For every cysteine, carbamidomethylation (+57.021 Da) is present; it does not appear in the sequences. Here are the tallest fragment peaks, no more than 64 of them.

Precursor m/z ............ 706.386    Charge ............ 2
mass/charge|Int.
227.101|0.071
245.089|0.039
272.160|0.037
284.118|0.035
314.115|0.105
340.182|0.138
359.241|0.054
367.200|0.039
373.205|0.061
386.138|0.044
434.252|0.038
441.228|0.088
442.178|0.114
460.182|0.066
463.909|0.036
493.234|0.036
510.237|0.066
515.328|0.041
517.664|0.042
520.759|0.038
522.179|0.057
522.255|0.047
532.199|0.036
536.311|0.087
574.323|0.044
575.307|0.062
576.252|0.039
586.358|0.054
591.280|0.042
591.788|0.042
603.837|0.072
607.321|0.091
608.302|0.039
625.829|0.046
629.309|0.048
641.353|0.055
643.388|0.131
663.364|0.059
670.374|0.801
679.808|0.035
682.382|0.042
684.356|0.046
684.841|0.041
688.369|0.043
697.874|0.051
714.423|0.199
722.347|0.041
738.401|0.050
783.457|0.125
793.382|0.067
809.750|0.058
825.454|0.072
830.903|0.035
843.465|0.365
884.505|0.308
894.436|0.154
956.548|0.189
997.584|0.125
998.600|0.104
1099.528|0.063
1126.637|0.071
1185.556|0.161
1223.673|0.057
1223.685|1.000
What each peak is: 373.205 is y3 | 670.374 is y6 | 783.457 is y7 | 884.505 is y8 | 997.584 is y9 | 1126.637 is y10 | 1223.685 is y11 | 629.309 is b6 | 603.837 is y11-17(2+) | 697.874 is parent-17(2+) | 227.101 is int PE | 340.182 is int PEL
Likeliest peptide: STPELTLPSLPEK
Reliability: very strong
PTMs: none; Explained intensity: 44%; Backbone bonds with an ion: 7 of 12; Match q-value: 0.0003; Protein: Apolipoprotein B-100-like (apoba, A0A8C2EHD3); Position in protein: 1235-1247; Neutral mass: 1410.757 Da

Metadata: The proteins had been digested by trypsin. MS used: timsTOF Pro.